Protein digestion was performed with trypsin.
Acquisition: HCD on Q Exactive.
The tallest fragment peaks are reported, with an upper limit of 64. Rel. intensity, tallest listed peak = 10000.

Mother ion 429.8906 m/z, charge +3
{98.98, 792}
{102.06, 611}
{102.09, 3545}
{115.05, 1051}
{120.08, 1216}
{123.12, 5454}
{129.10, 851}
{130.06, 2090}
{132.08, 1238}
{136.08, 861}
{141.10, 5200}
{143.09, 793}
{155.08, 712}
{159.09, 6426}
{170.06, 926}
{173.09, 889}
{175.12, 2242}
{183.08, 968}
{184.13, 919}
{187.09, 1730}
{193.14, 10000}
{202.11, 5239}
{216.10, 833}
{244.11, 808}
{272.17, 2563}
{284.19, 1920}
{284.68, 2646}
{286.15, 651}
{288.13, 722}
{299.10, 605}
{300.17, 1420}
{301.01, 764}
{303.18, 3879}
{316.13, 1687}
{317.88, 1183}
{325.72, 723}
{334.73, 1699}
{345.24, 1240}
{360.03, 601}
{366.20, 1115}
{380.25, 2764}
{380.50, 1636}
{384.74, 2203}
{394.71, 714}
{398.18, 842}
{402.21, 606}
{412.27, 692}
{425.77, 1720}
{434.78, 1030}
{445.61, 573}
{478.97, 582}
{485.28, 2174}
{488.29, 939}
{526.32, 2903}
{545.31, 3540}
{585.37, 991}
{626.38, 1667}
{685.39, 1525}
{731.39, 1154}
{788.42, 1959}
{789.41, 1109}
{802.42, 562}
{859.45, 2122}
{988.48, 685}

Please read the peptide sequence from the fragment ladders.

Charge 3+ and m/z 429.8906 put the neutral mass of the precursor at 1286.650 Da.

y series read C-terminus first; origin at water plus a proton (19.018):
y1 175.12: +156.10 = R
y2 303.18: +128.06 = Q
y? 545.31: +242.13 = maybe E + L/I, or K + N; order not shown
y? 731.39: +186.08 = W
y? 788.42: +57.03 = G
y? 859.45: +71.03 = A
Gap from the last y ion to MH+: 428.21 = an unread stretch

These steps get as far as <gap 428.21>AGW<gap 242.13>QR, leaving the gaps open.

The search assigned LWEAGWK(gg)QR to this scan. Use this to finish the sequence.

Gap 428.21 -> LWE (428.206)
Gap 242.13 -> K(gg) (242.138)
The whole peptide comes to 1286.652 Da, against 1286.650 measured.

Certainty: confident, 99%
Assignments:
102.06  imm(E)
159.09  imm(W)
175.12  y1
272.17  a2
286.15  y2-NH3
300.17  b2
303.18  y2
366.20  y4++
394.71  y5++
545.31  y3
731.39  y4
788.42  y5
859.45  y6